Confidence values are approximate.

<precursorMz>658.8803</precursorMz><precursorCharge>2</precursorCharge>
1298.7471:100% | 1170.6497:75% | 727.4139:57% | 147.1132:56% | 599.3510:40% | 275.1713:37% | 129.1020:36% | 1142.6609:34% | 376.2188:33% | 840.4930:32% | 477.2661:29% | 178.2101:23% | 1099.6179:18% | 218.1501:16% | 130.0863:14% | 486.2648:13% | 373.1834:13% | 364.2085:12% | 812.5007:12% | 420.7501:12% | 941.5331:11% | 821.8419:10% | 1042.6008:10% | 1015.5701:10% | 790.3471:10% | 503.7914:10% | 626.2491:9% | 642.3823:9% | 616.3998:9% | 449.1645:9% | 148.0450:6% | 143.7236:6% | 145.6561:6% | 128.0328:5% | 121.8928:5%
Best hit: RSEIIQLTTGAK
Confidence in the match: 0.99
Molecular formula: C56H101N17O19; Mass error: +0.1 ppm; Protein: DNA repair protein RAD51 homolog (LOC113498482, A0A7E5W0Z3); Species: Trichoplusia ni; Measured neutral mass: 1315.746 Da
Labelled peaks: y1 at 147.1132 | y2 at 218.1501 | y3 at 275.1713 | y4 at 376.2188 | y5 at 477.2661 | b3 at 373.1834 | b4 at 486.2648 | b5 at 599.3510 | b6 at 727.4139 | b6++ at 364.2085 | b7 at 840.4930 | b7++ at 420.7501 | b8 at 941.5331 | b10 at 1099.6179 | b11 at 1170.6497 | y1-H2O at 129.1020 | y1-NH3 at 130.0863 | a7 at 812.5007

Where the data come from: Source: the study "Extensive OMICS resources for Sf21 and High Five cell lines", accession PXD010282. Species in the dataset: Spodoptera frugiperda and Trichoplusia ni. Experimental condition: strain: High Five; material: cells; extract: tryptic peptides, high pH reversed-phase prefractionated; method: MaxQuant Andromeda peak list, HCD FTMS. Digested with trypsin. Where isotope peaks gave a fragment's charge, it was converted to its singly charged m/z.